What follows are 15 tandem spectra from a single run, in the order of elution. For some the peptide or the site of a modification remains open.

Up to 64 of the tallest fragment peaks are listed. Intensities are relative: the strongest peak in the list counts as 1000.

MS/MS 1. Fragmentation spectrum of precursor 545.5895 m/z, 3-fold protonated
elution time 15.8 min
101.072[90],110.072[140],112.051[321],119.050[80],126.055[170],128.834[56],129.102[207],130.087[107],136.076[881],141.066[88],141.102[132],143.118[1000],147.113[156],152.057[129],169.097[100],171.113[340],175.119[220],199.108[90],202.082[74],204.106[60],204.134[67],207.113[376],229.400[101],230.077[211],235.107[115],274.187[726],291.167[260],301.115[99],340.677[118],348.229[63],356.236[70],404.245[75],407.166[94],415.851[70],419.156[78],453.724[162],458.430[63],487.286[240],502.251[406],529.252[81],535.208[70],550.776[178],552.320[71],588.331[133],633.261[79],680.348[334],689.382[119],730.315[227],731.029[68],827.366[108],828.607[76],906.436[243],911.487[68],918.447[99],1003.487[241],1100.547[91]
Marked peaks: 175.119 (y1 +R), 274.187 (y2 +V), 680.348 (y5 +PH[Carbamidomethyl]D), 340.677 (y5++), 906.436 (y7 +PE), 453.724 (y7++), 1003.487 (y8 +P), 502.251 (y8++), 1100.547 (y9 +P), 550.776 (y9++), 235.107 (b2 +YA), 207.113 (a2), 141.102 (int. AP-CO), 169.097 (int. AP), 202.082 (int. DN-CO), 230.077 (int. DN), 301.115 (int. ADN), 407.166 (int. PH[Carbamidomethyl]D), 633.261 (int. PEPH[Carbamidomethyl]D), 730.315 (int. PPEPH[Carbamidomethyl]D), 110.072 (imm H), 136.076 (imm Y)
Proposed peptide: YADNAPPPEPH[Carbamidomethyl]DVR [tentative, 60%] / YADNAPPPEPHD[Carbamidomethyl]VR [doubtful, 10%]
The fragments leave the site open.

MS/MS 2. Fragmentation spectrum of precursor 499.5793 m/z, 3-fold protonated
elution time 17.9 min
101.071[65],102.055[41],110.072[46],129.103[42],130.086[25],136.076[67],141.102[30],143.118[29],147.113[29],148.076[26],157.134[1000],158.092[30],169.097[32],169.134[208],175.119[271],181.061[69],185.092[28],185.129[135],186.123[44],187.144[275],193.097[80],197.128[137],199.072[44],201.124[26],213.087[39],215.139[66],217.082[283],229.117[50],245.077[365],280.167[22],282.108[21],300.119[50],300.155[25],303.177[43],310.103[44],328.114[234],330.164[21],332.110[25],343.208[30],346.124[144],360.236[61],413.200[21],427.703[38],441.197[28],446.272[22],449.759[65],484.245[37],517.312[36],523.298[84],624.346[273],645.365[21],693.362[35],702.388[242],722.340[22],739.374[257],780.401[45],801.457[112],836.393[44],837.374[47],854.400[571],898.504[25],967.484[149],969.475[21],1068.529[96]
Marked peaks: 175.119 (y1 +R), 360.236 (y2 +K[Carbamidomethyl]), 523.298 (y3 +Y), 624.346 (y4 +T), 739.374 (y5 +D), 854.400 (y6 +D), 427.703 (y6++), 967.484 (y7 +I), 484.245 (y7++), 1068.529 (y8 +T), 185.129 (b2 +AI), 300.155 (b3 +D), 158.092 (y1-NH3), 343.208 (y2-NH3), 722.340 (y5-NH3), 836.393 (y6-H2O), 837.374 (y6-NH3), 157.134 (a2), 187.144 (int. TI-CO), 197.128 (int. TI-H2O), 199.072 (int. DT-H2O), 201.124 (int. ID-CO), 215.139 (int. TI), 217.082 (int. DT), 229.117 (int. ID), 245.077 (int. DE), 328.114 (int. DET-H2O), 330.164 (int. TID), 332.110 (int. DDT), 346.124 (int. DET), 102.055 (imm E), 136.076 (imm Y)
Proposed peptide: AIDETIDDTYK[Carbamidomethyl]R [fairly confident, 90%]
Modifications: carbamidomethylation on K11 | Share of listed intensity explained: 75% | Order not shown by the fragments: A1-I2

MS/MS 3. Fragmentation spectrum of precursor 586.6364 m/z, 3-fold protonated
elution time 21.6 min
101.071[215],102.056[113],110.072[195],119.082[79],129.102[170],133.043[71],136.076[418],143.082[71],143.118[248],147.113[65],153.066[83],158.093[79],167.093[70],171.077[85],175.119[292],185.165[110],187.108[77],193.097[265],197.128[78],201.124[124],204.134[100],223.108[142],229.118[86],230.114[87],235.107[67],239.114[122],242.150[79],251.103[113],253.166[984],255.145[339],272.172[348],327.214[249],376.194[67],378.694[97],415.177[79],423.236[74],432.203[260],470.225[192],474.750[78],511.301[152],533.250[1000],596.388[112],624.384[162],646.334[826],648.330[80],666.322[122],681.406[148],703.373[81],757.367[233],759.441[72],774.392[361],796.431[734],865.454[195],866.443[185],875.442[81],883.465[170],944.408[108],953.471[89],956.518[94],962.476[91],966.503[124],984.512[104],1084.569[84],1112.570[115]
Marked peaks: 175.119 (y1 +R), 272.172 (y2 +P), 432.203 (y3 +C[Carbamidomethyl]), 533.250 (y4 +T), 646.334 (y5 +L), 774.392 (y6 +Q), 875.442 (y7 +T), 962.476 (y8 +S), 327.214 (b2 +[Carbamidomethyl]-LR), 511.301 (b4 +PS), 624.384 (b5 +L), 681.406 (b6 +G), 796.431 (b7 +D), 883.465 (b8 +S), 984.512 (b9 +T), 1112.570 (b10 +Q), 158.093 (y1-NH3), 255.145 (y2-NH3), 415.177 (y3-NH3), 757.367 (y6-NH3), 378.694 (y6-H2O++), 865.454 (b8-H2O), 866.443 (b8-NH3), 966.503 (b9-H2O), 143.118 (a1), 596.388 (a5), 956.518 (a9), 1084.569 (a10), 201.124 (int. SL), 230.114 (int. TQ), 242.150 (int. QL), 470.225 (int. PSLGD), 101.071 (imm Q), 133.043 (imm C(cam))
Proposed peptide: [Carbamidomethyl]-LRPSLGDSTQLTC[Carbamidomethyl]PR [leaning, 70%]

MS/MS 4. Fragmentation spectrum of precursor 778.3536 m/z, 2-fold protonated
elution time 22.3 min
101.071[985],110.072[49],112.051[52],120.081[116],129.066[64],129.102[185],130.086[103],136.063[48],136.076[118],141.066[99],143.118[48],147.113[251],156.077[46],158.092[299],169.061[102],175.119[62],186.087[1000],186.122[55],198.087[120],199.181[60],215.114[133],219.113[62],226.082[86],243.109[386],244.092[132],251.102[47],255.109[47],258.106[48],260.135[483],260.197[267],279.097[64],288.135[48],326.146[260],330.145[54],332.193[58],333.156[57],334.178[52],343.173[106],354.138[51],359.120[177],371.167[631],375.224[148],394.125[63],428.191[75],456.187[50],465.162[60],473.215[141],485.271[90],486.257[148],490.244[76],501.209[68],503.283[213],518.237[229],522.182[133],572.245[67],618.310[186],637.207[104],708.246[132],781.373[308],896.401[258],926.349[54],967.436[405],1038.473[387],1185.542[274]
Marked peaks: 147.113 (y1 +K), 260.197 (y2 +I), 375.224 (y3 +D), 503.283 (y4 +Q), 618.310 (y5 +D), 781.373 (y6 +Y), 896.401 (y7 +D), 967.436 (y8 +A), 1038.473 (y9 +A), 1185.542 (y10 +F), 129.066 (b1 +[Carbamidomethyl]-A), 186.087 (b2 +G), 243.109 (b3 +G), 371.167 (b4 +Q), 518.237 (b5 +F), 129.102 (y1-H2O), 130.086 (y1-NH3), 485.271 (y4-H2O), 486.257 (y4-NH3), 354.138 (b4-NH3), 501.209 (b5-NH3), 572.245 (b6-NH3), 101.071 (a1), 158.092 (a2), 215.114 (a3), 343.173 (a4), 490.244 (a5), 219.113 (int. FA), 244.092 (int. DQ), 251.102 (int. DY-CO), 258.106 (int. AAD), 279.097 (int. DY), 333.156 (int. GQF), 359.120 (int. DQD), 394.125 (int. DYD), 465.162 (int. ADYD), 522.182 (int. DYDQ), 120.081 (imm F), 136.076 (imm Y)
Proposed peptide: [Carbamidomethyl]-AGGQFAADYDQDIK [fairly confident, 85%]
Modifications: carbamidomethylation on the N-terminus | Share of listed intensity explained: 78% | Order not shown by the fragments: none

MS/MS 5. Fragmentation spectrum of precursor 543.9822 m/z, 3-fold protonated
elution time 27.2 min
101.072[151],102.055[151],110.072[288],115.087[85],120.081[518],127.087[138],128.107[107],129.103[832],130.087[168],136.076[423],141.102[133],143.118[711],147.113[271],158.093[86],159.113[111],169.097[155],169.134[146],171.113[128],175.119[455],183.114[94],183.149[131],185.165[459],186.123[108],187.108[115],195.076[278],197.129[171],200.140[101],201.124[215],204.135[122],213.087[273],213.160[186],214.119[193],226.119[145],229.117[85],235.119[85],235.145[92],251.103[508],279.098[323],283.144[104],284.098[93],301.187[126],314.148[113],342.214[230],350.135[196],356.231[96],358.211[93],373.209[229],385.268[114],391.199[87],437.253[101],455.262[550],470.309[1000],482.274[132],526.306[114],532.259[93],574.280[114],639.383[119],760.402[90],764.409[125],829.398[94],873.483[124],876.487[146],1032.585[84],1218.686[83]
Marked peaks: 147.113 (y1 +K), 1032.585 (y9), 1218.686 (y11 +SV), 214.119 (b2 +[Carbamidomethyl]-VG), 130.087 (y1-NH3), 129.103 (a1), 186.123 (a2), 136.076 (imm Y)
Proposed peptide: [Carbamidomethyl]-VGVVSVDVYRPAAIK [doubtful, 30%]

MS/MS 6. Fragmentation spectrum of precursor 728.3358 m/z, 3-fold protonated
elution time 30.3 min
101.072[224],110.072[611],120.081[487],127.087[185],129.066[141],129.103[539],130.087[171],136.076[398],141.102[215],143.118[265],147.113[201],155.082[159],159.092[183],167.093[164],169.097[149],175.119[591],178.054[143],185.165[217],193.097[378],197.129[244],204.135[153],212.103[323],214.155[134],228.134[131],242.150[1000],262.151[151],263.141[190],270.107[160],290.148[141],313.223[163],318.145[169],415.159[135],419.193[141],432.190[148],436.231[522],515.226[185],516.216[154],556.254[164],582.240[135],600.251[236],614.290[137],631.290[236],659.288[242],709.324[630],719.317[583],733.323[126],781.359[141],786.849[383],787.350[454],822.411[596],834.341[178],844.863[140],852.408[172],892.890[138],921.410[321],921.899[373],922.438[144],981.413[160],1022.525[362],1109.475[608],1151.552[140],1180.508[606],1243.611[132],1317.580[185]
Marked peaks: 175.119 (y1 +R), 556.254 (y4 +SYM), 719.317 (y5 +Y), 834.341 (y6 +D), 981.413 (y7 +F), 1109.475 (y9 +GA), 1180.508 (y10 +A), 1317.580 (y11 +H), 659.288 (y11++), 786.849 (y14++ +GPT), 892.890 (y16++ +PD), 921.410 (y17++ +G), 129.066 (b2 +AG), 242.150 (b3 +L), 582.240 (y10-NH3++), 101.072 (a2), 214.155 (a3), 127.087 (int. GP-CO), 155.082 (int. GP), 270.107 (int. GPD), 110.072 (imm H), 120.081 (imm F), 136.076 (imm Y), 787.350 (y14++ 13C)
Proposed peptide: AGLVGPDGPTHAGAFDYSYMR as its M+1 isotope [fairly confident, 90%]
Modifications: none | Share of listed intensity explained: 47% | Order not shown by the fragments: A1-G2, P6-D7, G8-T10, G13-A14, S18-M20

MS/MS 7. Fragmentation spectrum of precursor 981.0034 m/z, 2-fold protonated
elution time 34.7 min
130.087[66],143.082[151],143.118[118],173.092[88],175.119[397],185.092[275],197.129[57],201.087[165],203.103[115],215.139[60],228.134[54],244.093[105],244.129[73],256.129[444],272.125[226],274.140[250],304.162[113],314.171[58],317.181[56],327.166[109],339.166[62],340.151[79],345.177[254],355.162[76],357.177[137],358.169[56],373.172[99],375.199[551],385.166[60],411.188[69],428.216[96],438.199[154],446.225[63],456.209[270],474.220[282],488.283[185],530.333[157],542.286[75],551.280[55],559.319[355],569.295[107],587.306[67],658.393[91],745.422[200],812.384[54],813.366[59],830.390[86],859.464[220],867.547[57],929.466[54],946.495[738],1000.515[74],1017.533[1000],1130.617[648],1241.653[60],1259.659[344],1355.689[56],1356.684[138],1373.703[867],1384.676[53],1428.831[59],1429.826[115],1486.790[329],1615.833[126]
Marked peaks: 175.119 (y1 +R), 304.162 (y2 +E), 375.199 (y3 +A), 488.283 (y4 +I), 559.319 (y5 +A), 658.393 (y6 +V), 745.422 (y7 +S), 859.464 (y8 +N), 946.495 (y9 +S), 1017.533 (y10 +A), 1130.617 (y11 +L), 1259.659 (y12 +E), 1373.703 (y13 +N), 1486.790 (y14 +I), 1615.833 (y15 +E), 203.103 (b2 +TT), 274.140 (b3 +A), 345.177 (b4 +A), 474.220 (b5 +E), 587.306 (b6 +I), 830.390 (b8 +NE), 358.169 (y3-NH3), 929.466 (y9-NH3), 1000.515 (y10-NH3), 1241.653 (y12-H2O), 1355.689 (y13-H2O), 1356.684 (y13-NH3), 185.092 (b2-H2O), 256.129 (b3-H2O), 327.166 (b4-H2O), 456.209 (b5-H2O), 569.295 (b6-H2O), 812.384 (b8-H2O), 813.366 (b8-NH3), 317.181 (a4), 446.225 (a5), 143.082 (int. AA), 173.092 (int. TA), 201.087 (int. AE), 228.134 (int. IN), 244.093 (int. NE), 244.129 (int. TAA), 272.125 (int. AAE), 314.171 (int. AEI), 339.166 (int. EIN-H2O), 357.177 (int. EIN), 373.172 (int. TAAE), 428.216 (int. AEIN)
Proposed peptide: TTAAEINELASNSVAIAER as its M+1 isotope [confident, 99%]
Modifications: none | Share of listed intensity explained: 89% | Order not shown by the fragments: none

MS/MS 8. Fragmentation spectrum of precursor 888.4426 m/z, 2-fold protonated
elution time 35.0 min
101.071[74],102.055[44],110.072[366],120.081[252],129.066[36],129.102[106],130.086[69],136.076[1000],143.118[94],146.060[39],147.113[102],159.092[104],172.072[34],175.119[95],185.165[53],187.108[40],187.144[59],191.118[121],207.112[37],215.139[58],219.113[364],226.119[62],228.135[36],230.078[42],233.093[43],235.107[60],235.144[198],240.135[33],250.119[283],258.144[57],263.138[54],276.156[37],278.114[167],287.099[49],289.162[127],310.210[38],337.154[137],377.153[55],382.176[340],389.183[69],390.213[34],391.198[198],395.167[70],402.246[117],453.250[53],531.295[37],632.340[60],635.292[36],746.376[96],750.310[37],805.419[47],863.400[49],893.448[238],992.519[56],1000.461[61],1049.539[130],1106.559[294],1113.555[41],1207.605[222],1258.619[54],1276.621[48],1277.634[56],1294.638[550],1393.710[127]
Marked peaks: 175.119 (y1 +R), 289.162 (y3 +GG), 402.246 (y4 +I), 632.340 (y6 +TE), 746.376 (y7 +N), 893.448 (y8 +F), 992.519 (y9 +V), 1049.539 (y10 +G), 1106.559 (y11 +G), 1207.605 (y12 +T), 1294.638 (y13 +S), 1393.710 (y14 +V), 219.113 (b2 +FA), 382.176 (b3 +Y), 1276.621 (y13-H2O), 191.118 (a2), 187.108 (int. VS), 207.112 (int. AY-CO), 228.135 (int. IGG), 235.107 (int. AY), 235.144 (int. YV-CO), 263.138 (int. YV), 102.055 (imm E), 120.081 (imm F), 136.076 (imm Y), 1277.634 (y13-H2O 13C)
Proposed peptide: FAYVSTGGVFNTEIGGR as its M+1 isotope [confident, 99%]
Modifications: none | Share of listed intensity explained: 61% | Order not shown by the fragments: F1-A2, T12-E13

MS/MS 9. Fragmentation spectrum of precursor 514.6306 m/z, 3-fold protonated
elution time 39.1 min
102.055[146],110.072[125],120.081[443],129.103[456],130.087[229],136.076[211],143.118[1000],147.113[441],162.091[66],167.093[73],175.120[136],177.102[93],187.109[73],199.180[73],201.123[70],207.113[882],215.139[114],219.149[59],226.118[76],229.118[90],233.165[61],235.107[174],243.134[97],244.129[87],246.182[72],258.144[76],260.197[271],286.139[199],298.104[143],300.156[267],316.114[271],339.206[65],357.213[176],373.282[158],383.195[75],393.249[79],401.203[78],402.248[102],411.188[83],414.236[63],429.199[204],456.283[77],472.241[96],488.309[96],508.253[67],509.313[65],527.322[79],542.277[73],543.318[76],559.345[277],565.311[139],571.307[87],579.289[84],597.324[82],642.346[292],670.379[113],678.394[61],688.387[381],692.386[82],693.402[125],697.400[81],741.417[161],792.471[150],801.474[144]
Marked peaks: 147.113 (y1 +K), 260.197 (y2 +L), 373.282 (y3 +L), 488.309 (y4 +D), 559.345 (y5 +A), 688.387 (y6 +E), 801.474 (y7 +L), 286.139 (b2 +[Carbamidomethyl]-LD), 414.236 (b3 +K), 527.322 (b4 +L), 642.346 (b5 +D), 741.417 (b6 +V), 129.103 (y1-H2O), 130.087 (y1-NH3), 670.379 (y6-H2O), 509.313 (b4-H2O), 143.118 (a1), 258.144 (a2), 298.104 (int. EAD-H2O), 300.156 (int. ADL), 316.114 (int. EAD), 357.213 (int. DKL), 429.199 (int. LEAD), 456.283 (int. KLDV), 472.241 (int. DKLD), 102.055 (imm E)
Proposed peptide: [Carbamidomethyl]-LDKLDVLEADLLK [leaning, 65%]

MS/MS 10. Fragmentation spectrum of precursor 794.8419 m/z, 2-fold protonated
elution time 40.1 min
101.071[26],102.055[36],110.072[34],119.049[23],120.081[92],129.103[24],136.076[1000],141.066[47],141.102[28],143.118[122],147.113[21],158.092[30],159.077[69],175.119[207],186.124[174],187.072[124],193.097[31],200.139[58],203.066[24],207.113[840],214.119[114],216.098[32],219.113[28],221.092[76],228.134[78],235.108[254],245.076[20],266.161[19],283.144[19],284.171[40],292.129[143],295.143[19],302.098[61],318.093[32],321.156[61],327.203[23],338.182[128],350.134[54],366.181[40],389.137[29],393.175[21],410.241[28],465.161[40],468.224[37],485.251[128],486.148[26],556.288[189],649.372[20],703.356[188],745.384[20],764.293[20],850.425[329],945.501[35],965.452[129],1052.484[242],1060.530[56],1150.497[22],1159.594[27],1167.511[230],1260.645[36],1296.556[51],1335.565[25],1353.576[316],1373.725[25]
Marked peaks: 175.119 (y1 +R), 338.182 (y2 +Y), 485.251 (y3 +F), 556.288 (y4 +A), 703.356 (y5 +F), 850.425 (y6 +F), 965.452 (y7 +D), 1052.484 (y8 +S), 1167.511 (y9 +D), 1296.556 (y10 +E), 1353.576 (y11 +G), 235.108 (b2 +AY), 292.129 (b3 +G), 158.092 (y1-NH3), 321.156 (y2-NH3), 468.224 (y3-NH3), 1335.565 (y11-H2O), 207.113 (a2), 159.077 (int. GE-CO), 187.072 (int. GE), 193.097 (int. YG-CO), 203.066 (int. DS), 219.113 (int. FA), 221.092 (int. YG), 245.076 (int. ED), 295.143 (int. FF), 302.098 (int. GED), 318.093 (int. DSD), 350.134 (int. YGE), 366.181 (int. FFA), 465.161 (int. YGED), 102.055 (imm E), 120.081 (imm F), 136.076 (imm Y)
Proposed peptide: AYGEDSDFFAFYR as its M+1 isotope [confident, 99%]
Modifications: none | Share of listed intensity explained: 81% | Order not shown by the fragments: A1-Y2

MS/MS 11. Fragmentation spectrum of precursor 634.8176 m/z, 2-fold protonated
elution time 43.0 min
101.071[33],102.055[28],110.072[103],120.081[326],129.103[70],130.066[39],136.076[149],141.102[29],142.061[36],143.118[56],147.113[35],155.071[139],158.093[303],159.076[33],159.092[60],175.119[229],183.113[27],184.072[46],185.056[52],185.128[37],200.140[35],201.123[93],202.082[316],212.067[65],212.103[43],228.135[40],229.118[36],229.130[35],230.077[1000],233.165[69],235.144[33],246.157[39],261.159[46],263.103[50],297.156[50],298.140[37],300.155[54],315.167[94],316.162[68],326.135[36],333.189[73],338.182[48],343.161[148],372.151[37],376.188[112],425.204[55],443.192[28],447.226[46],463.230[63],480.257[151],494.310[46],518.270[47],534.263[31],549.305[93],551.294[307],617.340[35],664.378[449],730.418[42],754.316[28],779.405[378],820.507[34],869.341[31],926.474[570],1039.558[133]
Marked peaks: 175.119 (y1 +R), 246.157 (y2 +A), 333.189 (y3 +S), 480.257 (y4 +F), 551.294 (y5 +A), 664.378 (y6 +I), 779.405 (y7 +D), 926.474 (y8 +F), 1039.558 (y9 +I), 230.077 (b2 +[Carbamidomethyl]-GD), 343.161 (b3 +I), 158.093 (y1-NH3), 229.130 (y2-NH3), 316.162 (y3-NH3), 463.230 (y4-NH3), 534.263 (y5-NH3), 212.067 (b2-H2O), 202.082 (a2), 315.167 (a3), 159.076 (int. SA), 185.128 (int. IA), 201.123 (int. DI-CO), 229.118 (int. DI), 233.165 (int. IF-CO), 261.159 (int. IF), 263.103 (int. FD), 300.155 (int. DIA), 376.188 (int. DIF), 447.226 (int. FDIA), 120.081 (imm F)
Proposed peptide: [Carbamidomethyl]-GDIFDIAFSAR [leaning, 70%]

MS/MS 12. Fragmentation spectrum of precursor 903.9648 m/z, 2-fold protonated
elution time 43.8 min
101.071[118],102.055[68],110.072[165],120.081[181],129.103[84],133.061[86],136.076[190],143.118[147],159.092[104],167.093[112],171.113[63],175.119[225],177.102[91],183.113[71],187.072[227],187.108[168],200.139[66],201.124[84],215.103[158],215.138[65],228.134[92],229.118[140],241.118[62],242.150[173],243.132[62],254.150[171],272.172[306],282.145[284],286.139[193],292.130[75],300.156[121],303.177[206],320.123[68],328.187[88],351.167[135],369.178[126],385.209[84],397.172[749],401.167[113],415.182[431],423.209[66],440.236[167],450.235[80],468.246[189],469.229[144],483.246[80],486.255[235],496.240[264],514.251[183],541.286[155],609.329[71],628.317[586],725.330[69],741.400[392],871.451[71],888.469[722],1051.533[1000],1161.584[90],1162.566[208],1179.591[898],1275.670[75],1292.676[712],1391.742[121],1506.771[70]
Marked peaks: 175.119 (y1 +R), 303.177 (y3 +GA), 440.236 (y4 +H), 541.286 (y5 +T), 628.317 (y6 +S), 741.400 (y7 +I), 888.469 (y8 +F), 1051.533 (y9 +Y), 1179.591 (y10 +Q), 1292.676 (y11 +L), 1391.742 (y12 +V), 1506.771 (y13 +D), 187.072 (b2 +EG), 300.156 (b3 +L), 415.182 (b4 +D), 514.251 (b5 +V), 423.209 (y4-NH3), 871.451 (y8-NH3), 1162.566 (y10-NH3), 282.145 (b3-H2O), 397.172 (b4-H2O), 496.240 (b5-H2O), 609.329 (b6-H2O), 1161.584 (b10-NH3), 102.055 (a1), 486.255 (a5), 143.118 (int. GL-CO), 171.113 (int. GL), 183.113 (int. IS-H2O), 187.108 (int. DV-CO), 201.124 (int. IS), 215.103 (int. DV), 229.118 (int. LD), 242.150 (int. LQ), 286.139 (int. GLD), 292.130 (int. QY), 328.187 (int. LDV), 385.209 (int. GLDV), 101.071 (imm Q), 110.072 (imm H), 120.081 (imm F), 136.076 (imm Y)
Proposed peptide: EGLDVLQYFISTHGAR as its M+1 isotope [confident, 99%]
Modifications: none | Share of listed intensity explained: 81% | Order not shown by the fragments: E1-G2, G14-A15

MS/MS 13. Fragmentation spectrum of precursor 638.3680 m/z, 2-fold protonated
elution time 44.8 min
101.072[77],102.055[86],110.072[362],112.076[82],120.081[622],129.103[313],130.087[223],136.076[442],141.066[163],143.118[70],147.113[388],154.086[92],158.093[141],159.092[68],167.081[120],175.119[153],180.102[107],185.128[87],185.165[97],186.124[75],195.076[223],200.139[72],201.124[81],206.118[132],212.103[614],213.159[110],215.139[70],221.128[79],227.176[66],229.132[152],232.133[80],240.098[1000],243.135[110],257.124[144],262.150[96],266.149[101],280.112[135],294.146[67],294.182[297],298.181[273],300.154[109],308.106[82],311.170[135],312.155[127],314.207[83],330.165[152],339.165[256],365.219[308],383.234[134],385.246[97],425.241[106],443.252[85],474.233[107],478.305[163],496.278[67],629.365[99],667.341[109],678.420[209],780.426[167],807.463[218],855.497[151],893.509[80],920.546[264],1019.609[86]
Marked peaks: 147.113 (y1 +K), 294.182 (y2 +F), 365.219 (y3 +A), 478.305 (y4 +L), 678.420 (y6 +SL), 807.463 (y7 +E), 920.546 (y8 +L), 1019.609 (y9 +V), 257.124 (b2 +[Carbamidomethyl]-QA), 129.103 (y1-H2O), 130.087 (y1-NH3), 240.098 (b2-NH3), 339.165 (b3-NH3), 667.341 (b6-H2O), 780.426 (b7-H2O), 893.509 (b8-H2O), 158.093 (a1), 229.132 (a2), 629.365 (precursor-H2O++), 185.128 (int. LA), 185.165 (int. VL-CO), 201.124 (int. SL), 213.159 (int. VL), 215.139 (int. LE-CO), 227.176 (int. LL), 243.135 (int. LE), 312.155 (int. LES-H2O), 314.207 (int. SLL), 330.165 (int. LES), 385.246 (int. SLLA), 443.252 (int. LESL), 101.072 (imm Q), 102.055 (imm E), 120.081 (imm F)
Proposed peptide: [Carbamidomethyl]-QAVLESLLAFK [tentative, 60%]

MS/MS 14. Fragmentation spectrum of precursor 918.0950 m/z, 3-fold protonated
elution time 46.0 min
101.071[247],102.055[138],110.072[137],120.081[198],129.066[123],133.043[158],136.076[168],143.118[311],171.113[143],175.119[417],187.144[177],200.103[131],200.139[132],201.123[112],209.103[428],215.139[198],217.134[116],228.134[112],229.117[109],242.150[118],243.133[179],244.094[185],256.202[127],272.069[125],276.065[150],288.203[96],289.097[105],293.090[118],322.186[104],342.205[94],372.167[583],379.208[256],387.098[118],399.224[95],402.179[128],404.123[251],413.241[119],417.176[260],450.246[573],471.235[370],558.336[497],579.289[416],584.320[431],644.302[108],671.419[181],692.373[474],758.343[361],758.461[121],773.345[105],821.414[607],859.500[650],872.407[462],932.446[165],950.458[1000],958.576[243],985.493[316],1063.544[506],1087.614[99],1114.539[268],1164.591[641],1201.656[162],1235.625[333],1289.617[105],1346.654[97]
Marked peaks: nothing assigned
Proposed peptide: no confident match

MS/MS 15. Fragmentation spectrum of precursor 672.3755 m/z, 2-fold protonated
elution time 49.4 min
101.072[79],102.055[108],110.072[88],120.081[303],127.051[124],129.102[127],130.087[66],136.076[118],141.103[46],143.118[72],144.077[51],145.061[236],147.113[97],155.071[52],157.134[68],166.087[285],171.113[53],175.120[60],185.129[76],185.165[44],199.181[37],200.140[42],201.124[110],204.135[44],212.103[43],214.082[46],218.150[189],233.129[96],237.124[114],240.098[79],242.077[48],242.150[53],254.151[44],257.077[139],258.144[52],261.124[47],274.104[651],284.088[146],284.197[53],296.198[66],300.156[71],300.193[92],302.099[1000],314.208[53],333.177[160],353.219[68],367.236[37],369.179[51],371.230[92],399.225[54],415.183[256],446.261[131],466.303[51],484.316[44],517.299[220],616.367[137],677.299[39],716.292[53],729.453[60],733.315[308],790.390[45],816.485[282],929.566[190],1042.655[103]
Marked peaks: 147.113 (y1 +K), 218.150 (y2 +A), 333.177 (y3 +D), 446.261 (y4 +L), 517.299 (y5 +A), 616.367 (y6 +V), 729.453 (y7 +L), 816.485 (y8 +S), 929.566 (y9 +L), 1042.655 (y10 +L), 302.099 (b2 +[Carbamyl]-EE), 415.183 (b3 +L), 129.102 (y1-H2O), 130.087 (y1-NH3), 200.140 (y2-H2O), 201.124 (y2-NH3), 284.088 (b2-H2O), 145.061 (a1), 274.104 (a2), 143.118 (int. VA-CO), 157.134 (int. AL-CO), 171.113 (int. VA), 185.129 (int. AL), 284.197 (int. LVA), 296.198 (int. LLS-H2O), 300.156 (int. ALD), 300.193 (int. SLV), 314.208 (int. LLS), 371.230 (int. SLVA), 399.225 (int. VALD), 102.055 (imm E)
Proposed peptide: [Carbamyl]-EELLSLVALDAK [fairly confident, 90%]
Modifications: carbamylation on the N-terminus | Share of listed intensity explained: 64% | Order not shown by the fragments: E1-E2

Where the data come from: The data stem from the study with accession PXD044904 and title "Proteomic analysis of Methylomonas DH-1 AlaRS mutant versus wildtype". The sample was obtained from Methylomonas sp. Sample details: strain: DH-1; material: cells; medium: nitrate mineral salts medium with 20% methane. Cleavage enzyme: trypsin. Which instrument and fragmentation? Q Exactive Plus and HCD.